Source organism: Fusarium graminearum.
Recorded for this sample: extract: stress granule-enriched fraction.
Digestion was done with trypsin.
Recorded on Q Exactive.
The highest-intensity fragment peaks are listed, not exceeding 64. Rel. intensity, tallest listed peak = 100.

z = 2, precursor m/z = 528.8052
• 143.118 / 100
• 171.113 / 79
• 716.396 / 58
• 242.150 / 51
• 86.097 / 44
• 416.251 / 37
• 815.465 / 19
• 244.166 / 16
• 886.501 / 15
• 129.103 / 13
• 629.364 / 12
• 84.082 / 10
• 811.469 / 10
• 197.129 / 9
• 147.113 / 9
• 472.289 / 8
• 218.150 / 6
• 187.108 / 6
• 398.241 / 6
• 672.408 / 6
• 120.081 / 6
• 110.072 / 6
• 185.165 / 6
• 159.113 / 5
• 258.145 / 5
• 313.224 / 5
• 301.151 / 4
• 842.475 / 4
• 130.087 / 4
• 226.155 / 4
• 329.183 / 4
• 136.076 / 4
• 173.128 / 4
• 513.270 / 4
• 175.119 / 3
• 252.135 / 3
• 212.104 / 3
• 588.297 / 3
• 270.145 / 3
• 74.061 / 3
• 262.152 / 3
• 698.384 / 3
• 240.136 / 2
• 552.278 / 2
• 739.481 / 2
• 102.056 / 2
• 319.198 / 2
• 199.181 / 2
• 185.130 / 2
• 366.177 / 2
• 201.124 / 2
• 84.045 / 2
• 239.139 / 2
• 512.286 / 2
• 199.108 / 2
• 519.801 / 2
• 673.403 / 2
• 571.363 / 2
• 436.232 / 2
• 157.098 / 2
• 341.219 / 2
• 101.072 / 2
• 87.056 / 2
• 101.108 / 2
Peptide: GLAVSVNPTAK (confidence 99%)
Modifications: none
Formula: C46H81N13O15
Calculated mass: 1055.5975 Da
Precursor error: -1.6 ppm
Matched intensity: 81%
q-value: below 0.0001
Protein match: Uncharacterized protein (FUG_LOCUS355961, A0A2H3FKQ9)
Position in protein: 235-245
Peak assignments:
74.061  immonium T
84.082  immonium K-NH3
86.097  immonium L/I
87.056  immonium N
101.108  immonium K
129.103  y1-H2O
130.087  y1-NH3
143.118  a2
147.113  y1
159.113  int VS-CO
171.113  b2
185.130  int LA
187.108  int VS
199.108  int PT
201.124  y2-NH3
212.104  int NP
218.150  y2
240.136  int AVS-H2O
242.150  b3
252.135  int PTA-H2O
258.145  int AVS
270.145  int PTA
301.151  int SVN
313.224  a4
319.198  y3
341.219  b4
398.241  y4-H2O
416.251  y4
512.286  y5-H2O
513.270  y5-NH3
519.801  precursor-H2O 2+
629.364  y6
698.384  y7-H2O
716.396  y7
815.465  y8
886.501  y9